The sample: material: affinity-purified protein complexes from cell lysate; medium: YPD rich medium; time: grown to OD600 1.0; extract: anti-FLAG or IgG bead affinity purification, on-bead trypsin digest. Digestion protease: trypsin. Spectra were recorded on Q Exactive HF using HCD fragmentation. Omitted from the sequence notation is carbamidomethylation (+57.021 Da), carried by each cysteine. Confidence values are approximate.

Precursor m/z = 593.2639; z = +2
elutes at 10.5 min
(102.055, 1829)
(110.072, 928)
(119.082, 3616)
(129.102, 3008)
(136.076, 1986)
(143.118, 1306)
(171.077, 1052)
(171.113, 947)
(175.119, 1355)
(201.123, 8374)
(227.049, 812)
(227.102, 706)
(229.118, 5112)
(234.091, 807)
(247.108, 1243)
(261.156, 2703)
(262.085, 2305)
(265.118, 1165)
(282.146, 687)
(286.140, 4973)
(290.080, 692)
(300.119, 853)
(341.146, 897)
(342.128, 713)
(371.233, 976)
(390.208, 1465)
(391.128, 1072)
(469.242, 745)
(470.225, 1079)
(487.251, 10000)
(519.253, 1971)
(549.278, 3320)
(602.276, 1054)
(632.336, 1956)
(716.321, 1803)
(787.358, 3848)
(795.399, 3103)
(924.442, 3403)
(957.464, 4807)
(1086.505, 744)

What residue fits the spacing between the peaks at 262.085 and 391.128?
The distance between the peaks is 129.043, which fits the residue mass of glutamate (E), 129.043.

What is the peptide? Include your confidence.
TCEYIESQR - 99%

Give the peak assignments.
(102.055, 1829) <immonium E>
(110.072, 928) <unassigned>
(119.082, 3616) <unassigned>
(129.102, 3008) <unassigned>
(136.076, 1986) <immonium Y>
(143.118, 1306) <unassigned>
(171.077, 1052) <unassigned>
(171.113, 947) <unassigned>
(175.119, 1355) <y1>
(201.123, 8374) <unassigned>
(227.049, 812) <unassigned>
(227.102, 706) <unassigned>
(229.118, 5112) <unassigned>
(234.091, 807) <a2>
(247.108, 1243) <unassigned>
(261.156, 2703) <unassigned>
(262.085, 2305) <b2>
(265.118, 1165) <unassigned>
(282.146, 687) <unassigned>
(286.140, 4973) <unassigned>
(290.080, 692) <unassigned>
(300.119, 853) <unassigned>
(341.146, 897) <unassigned>
(342.128, 713) <unassigned>
(371.233, 976) <unassigned>
(390.208, 1465) <y3>
(391.128, 1072) <b3>
(469.242, 745) <unassigned>
(470.225, 1079) <unassigned>
(487.251, 10000) <unassigned>
(519.253, 1971) <y4>
(549.278, 3320) <unassigned>
(602.276, 1054) <unassigned>
(632.336, 1956) <y5>
(716.321, 1803) <unassigned>
(787.358, 3848) <unassigned>
(795.399, 3103) <y6>
(924.442, 3403) <y7>
(957.464, 4807) <unassigned>
(1086.505, 744) <unassigned>

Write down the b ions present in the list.
b2 and b3.

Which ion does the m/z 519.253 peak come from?
m/z 519.253, ion y4, the last 4 residues (ESQR), charge 1+.

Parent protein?
Vacuolar protein sorting-associated protein 35 (VPS35, P34110), residues 925 to 933.

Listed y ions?
y1, y3, y4, y5, y6 and y7.